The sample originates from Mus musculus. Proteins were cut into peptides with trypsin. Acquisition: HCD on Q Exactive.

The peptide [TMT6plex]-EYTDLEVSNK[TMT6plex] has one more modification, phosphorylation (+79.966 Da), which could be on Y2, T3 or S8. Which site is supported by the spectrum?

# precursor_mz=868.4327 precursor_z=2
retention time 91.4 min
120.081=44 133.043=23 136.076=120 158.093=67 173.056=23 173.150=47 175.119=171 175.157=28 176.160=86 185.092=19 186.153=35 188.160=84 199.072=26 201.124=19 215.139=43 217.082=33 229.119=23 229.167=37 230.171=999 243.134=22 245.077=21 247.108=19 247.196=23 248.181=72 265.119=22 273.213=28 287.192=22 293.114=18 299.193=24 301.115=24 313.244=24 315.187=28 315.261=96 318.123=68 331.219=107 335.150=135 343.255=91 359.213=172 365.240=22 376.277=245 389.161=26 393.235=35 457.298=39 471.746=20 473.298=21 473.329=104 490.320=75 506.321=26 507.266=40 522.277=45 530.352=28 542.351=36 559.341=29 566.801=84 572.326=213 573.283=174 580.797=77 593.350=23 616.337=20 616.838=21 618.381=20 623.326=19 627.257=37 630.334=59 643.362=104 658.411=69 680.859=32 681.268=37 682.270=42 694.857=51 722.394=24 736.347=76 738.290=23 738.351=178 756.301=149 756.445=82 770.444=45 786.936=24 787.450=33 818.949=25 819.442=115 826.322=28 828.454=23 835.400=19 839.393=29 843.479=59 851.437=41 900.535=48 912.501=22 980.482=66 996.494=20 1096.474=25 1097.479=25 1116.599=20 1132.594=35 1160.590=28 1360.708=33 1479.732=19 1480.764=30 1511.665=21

S8 is the site: [TMT6plex]-EYTDLEVS[Phospho]NK[TMT6plex]. b(4) at 738.351, b(5) at 851.437 and b(6) at 980.482: consistent with S8, not with T3. A modification at S8 accounts for b(2) at 522.277, b(4) at 738.351 and b(6) at 980.482, whereas one at Y2 does not.

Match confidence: 99%
Annotated peaks: Y immonium 136.076; cleaved tag 230.171; a(1) 331.219; b(1) 359.213; y(1) 376.277; y(2)-NH3 473.298; y(2) 490.320; b(2) 522.277; y(3)-H3PO4 559.341; b(3) 623.326; y(4)-H3PO4 658.411; b(4) 738.351; y(5)-H3PO4 787.450; precursor-H3PO4²⁺ 819.442; b(5) 851.437; y(6)-H3PO4 900.535; b(6) 980.482